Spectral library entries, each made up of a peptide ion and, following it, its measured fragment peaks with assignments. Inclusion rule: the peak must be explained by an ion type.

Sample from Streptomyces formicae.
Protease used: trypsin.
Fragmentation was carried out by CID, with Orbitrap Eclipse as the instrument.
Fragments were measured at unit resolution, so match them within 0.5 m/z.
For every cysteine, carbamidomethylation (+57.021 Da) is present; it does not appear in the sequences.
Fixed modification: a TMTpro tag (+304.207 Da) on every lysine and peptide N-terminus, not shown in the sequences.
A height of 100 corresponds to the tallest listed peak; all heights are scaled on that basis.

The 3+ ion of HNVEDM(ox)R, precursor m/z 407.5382
221.6 10 b1++
278.6 43 b2++
322.1 58 y2
328.2 42 b3++
392.7 20 b4++
401.7 34 precursor-H2O+++
437.2 7 y3
441.7 20 b5-NH3++ or b5-H2O++
442.3 25 b1
450.2 100 b5++
556.4 4 b2
566.2 46 y4
665.3 5 y5
666.3 1 y5 M+1
779.3 2 y6
Confidence: 99%

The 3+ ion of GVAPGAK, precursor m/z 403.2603
315.2 4 b4++
338.7 100 y4++
343.7 12 b5++
374.2 5 y5++
379.2 32 b6++
397.2 16 precursor-H2O+++
451.3 28 y1
461.2 4 b2
522.4 4 y2
523.4 1 y2 M+1
532.4 58 b3
533.3 10 b3 M+1
579.4 5 y3
580.4 1 y3 M+1
686.4 5 b5
687.5 1 b5 M+1
Confidence: 99%